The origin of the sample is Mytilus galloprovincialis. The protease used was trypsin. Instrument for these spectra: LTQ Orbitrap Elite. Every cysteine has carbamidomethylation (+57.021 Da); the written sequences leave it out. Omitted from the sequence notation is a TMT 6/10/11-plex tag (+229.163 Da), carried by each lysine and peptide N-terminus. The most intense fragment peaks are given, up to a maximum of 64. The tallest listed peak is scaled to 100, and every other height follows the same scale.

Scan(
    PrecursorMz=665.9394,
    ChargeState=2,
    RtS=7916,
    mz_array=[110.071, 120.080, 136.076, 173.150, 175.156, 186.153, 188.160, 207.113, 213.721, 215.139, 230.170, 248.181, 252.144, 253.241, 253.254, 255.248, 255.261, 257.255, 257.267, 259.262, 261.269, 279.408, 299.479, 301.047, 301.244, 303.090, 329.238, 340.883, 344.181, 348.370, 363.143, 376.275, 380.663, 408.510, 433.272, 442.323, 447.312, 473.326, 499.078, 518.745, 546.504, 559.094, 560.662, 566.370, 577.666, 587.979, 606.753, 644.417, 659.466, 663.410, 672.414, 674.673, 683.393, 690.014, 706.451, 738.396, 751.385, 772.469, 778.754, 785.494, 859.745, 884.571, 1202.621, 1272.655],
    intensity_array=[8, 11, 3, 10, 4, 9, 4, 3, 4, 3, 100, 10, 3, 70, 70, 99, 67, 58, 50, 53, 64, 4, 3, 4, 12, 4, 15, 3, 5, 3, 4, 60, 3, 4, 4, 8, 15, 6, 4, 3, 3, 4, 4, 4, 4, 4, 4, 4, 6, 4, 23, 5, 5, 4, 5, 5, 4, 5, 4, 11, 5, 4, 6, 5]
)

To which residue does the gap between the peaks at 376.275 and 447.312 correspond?
Measured gap 71.037 versus residue mass 71.037: a match to alanine (A).

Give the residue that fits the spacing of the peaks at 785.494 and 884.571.
gap=99.077; residue=valine (V); residue mass=99.068

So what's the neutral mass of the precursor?
Result 1329.864 Da; calc: (m/z − 1.00728) × 2.

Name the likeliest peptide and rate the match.
1. VLTELVAK, probability 98%

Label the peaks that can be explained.
intact tag (230.170), a1 (301.244), b1 (329.238), y1 (376.275), b2 (442.323), y2 (447.312), a4 (644.417), y4 (659.466), b4 (672.414), b5 (785.494), b6 (884.571)

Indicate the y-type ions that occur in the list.
y1, y2 and y4.

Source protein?
Retinoid X receptor alpha (MGAL_10B092503, A0A8B6BRQ6), residues 328 to 335.